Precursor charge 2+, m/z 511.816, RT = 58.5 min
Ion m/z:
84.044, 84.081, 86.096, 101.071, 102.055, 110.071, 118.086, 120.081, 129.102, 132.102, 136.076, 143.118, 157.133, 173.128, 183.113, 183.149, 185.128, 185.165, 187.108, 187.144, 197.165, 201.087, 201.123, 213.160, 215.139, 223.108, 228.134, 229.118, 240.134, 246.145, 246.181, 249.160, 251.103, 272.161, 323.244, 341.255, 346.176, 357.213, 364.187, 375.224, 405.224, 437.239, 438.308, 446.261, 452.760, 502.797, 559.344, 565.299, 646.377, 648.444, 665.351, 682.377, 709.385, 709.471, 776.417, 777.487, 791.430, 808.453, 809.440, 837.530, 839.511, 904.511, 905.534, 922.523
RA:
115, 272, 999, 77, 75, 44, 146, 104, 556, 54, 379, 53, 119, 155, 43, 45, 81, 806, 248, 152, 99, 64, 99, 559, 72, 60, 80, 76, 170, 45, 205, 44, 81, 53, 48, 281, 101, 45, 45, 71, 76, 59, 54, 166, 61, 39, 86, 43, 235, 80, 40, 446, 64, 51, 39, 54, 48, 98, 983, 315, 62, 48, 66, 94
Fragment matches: 86.096 = immonium L/I; 682.377 = y6; 341.255 = b3; 84.081 = immonium K-NH3; 118.086 = y1; 84.044 = immonium E-H2O; 228.134 = y2-H2O; 648.444 = b6; 101.071 = immonium Q; 229.118 = y2-NH3; 102.055 = immonium E; 437.239 = internal PPLE; 777.487 = b7; 438.308 = b4; 323.244 = b3-H2O; 246.145 = y2; 565.299 = internal PPLEQ; 665.351 = y6-NH3
ID: KVLPPLEQV
Probability correct: 99%
Not ruled out: none found
Monoisotopic mass: 1021.6172 Da; Bond coverage: 5 of 8; Organism: Homo sapiens
Probably co-isolated: VLYSIAEKV (2+, m/z 511.30): 213.160 = b2; 246.181 = y2; 375.224 = y3; 446.261 = y4; 559.344 = y5; 646.377 = y6; 776.417 = b7; 809.440 = y7; 904.511 = b8; 922.523 = y8

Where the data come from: Derived from Homo sapiens. Protease treatment was omitted before the peptides were measured. The fragmentation method was HCD, and the measurements were made on Orbitrap Fusion.